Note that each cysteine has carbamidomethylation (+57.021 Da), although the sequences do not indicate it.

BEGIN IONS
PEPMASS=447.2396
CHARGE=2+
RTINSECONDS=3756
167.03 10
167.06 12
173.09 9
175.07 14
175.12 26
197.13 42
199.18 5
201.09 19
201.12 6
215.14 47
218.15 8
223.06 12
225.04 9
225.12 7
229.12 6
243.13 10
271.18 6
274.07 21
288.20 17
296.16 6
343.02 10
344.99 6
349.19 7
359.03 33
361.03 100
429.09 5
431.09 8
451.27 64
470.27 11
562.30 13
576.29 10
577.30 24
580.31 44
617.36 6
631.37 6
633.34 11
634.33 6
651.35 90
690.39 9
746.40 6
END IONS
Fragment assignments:
175.12  y1 +R
288.20  y2 +I
451.27  y3 +Y
580.31  y4 +E
651.35  y5 +A
243.13  b2 +EL
271.18  y2-NH3
562.30  y4-H2O
633.34  y5-H2O
634.33  y5-NH3
225.12  b2-H2O
296.16  b3-H2O
215.14  a2
173.09  int AE-CO
201.09  int AE
ID: ELAEYIR
Match confidence: secure, 99%
Precursor error: -0.9 ppm
Explained intensity: 49%
Protein's organism: Aquifex aeolicus
Observed mass: 892.465 Da
Order not shown by the fragments: E1-L2

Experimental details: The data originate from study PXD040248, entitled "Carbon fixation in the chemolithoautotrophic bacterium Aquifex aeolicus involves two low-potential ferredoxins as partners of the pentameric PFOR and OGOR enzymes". The specimen is from Aquifex aeolicus. The sample: strain: VF5; material: cells; medium: SME mineral medium with thiosulfate under H2/CO2; time: late exponential phase; extract: total protein extract (5% SDS), S-Trap digestion. The proteins underwent trypsin digestion. Acquisition details: instrument Q Exactive, fragmentation HCD.